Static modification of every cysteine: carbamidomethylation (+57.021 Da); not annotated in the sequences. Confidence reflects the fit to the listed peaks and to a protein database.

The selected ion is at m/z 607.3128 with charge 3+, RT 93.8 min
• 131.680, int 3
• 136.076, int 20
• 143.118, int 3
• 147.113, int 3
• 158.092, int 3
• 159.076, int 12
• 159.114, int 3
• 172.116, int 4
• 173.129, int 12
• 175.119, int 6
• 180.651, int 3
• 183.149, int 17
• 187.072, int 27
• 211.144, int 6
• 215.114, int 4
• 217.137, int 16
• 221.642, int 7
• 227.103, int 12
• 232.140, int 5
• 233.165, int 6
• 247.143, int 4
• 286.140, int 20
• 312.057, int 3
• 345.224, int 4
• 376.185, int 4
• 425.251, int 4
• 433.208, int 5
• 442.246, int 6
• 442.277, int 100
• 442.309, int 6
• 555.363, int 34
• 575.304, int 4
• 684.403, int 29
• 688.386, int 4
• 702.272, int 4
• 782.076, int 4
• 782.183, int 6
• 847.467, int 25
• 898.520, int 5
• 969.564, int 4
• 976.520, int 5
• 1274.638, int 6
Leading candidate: DAVFLSGGPEYEIPLGR, 99%
Modified residues: none
Molecular formula: C83H126N20O26
Mass error: +0.7 ppm
Species: Cajanus cajan
Neutral mass: 1818.917 Da
Interpreted peaks:
  136.076 imm Y
  158.092 y1-NH3
  159.076 a2
  175.119 y1
  183.149 internal IP-CO
  187.072 b2
  211.144 internal IP
  215.114 y2-NH3
  221.642 y4++
  227.103 internal PE
  232.140 y2
  247.143 internal VF
  286.140 b3
  345.224 y3
  425.251 y4-NH3
  433.208 b4
  442.277 y4
  555.363 y5
  684.403 y6
  847.467 y7
  1274.638 y12

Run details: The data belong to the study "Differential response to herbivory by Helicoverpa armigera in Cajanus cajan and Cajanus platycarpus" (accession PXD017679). Sampled organism(s): Cajanus cajan. Proteins were proteolysed with trypsin. The peptides were measured on Q Exactive HF.